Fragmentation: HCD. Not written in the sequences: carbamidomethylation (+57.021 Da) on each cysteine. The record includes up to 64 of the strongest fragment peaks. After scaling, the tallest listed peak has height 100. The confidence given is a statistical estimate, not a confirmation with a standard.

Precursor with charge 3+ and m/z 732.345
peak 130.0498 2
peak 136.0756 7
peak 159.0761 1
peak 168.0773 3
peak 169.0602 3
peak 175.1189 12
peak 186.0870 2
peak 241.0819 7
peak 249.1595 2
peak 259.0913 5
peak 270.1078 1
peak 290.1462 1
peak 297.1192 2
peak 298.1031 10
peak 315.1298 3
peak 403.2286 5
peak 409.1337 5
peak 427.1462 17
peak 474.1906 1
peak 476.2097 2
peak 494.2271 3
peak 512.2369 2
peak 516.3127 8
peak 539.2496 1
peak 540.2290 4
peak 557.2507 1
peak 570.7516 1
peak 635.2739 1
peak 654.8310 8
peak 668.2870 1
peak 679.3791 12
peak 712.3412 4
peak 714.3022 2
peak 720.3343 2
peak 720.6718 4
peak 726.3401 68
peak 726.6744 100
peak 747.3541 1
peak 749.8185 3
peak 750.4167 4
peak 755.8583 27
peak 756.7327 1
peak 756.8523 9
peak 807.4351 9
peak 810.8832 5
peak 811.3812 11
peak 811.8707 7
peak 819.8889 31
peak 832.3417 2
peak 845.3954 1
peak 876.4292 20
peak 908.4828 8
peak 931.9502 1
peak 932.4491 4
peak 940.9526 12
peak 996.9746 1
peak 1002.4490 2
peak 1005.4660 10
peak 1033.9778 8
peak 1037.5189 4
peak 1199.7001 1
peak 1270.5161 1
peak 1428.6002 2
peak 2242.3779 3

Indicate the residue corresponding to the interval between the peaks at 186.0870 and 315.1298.
Gap 129.0428: glutamate (E), residue mass 129.0426.

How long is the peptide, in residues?
Residue count: 19.

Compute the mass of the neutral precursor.
The neutral mass is 2194.013 Da, from (m/z − 1.00728) × 3.

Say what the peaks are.
136.0756,immonium Y
159.0761,TG internal
168.0773,b2-H2O
169.0602,b2-NH3
175.1189,y1
186.0870,b2
241.0819,EE-H2O internal
259.0913,EE internal
290.1462,y2
297.1192,b3-H2O
298.1031,b3-NH3
315.1298,b3
403.2286,y3
427.1462,b4-NH3
474.1906,SDRD internal
516.3127,y4
539.2496,b5-H2O
540.2290,b5-NH3
557.2507,b5
570.7516,b10-H2O^2
635.2739,b11-H2O^2
654.8310,y11^2
668.2870,b6-NH3
679.3791,y5
712.3412,y12^2
714.3022,b13-H2O^2
726.3401,parent-H2O^3
726.6744,parent-NH3^3
747.3541,y13-NH3^2
749.8185,b14-H2O^2
750.4167,y6
755.8583,y13^2
807.4351,y7
810.8832,y14-H2O^2
811.3812,y14-NH3^2
819.8889,y14^2
876.4292,y15^2
908.4828,y8
931.9502,y16-H2O^2
940.9526,y16^2
1002.4490,b18-NH3^2
1005.4660,y17^2
1033.9778,y18^2
1037.5189,y9
1270.5161,b11-NH3

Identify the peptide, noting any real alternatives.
{"QGEELQSDRDETGAYLIDR": "99%"}

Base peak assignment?
m/z 726.6744 is identified as parent-NH3^3, representing the whole peptide after loss of ammonia.

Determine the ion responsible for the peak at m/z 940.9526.
The signal at m/z 940.9526 is annotated y16^2: the last 16 residues (ELQSDRDETGAYLIDR), charge 2+.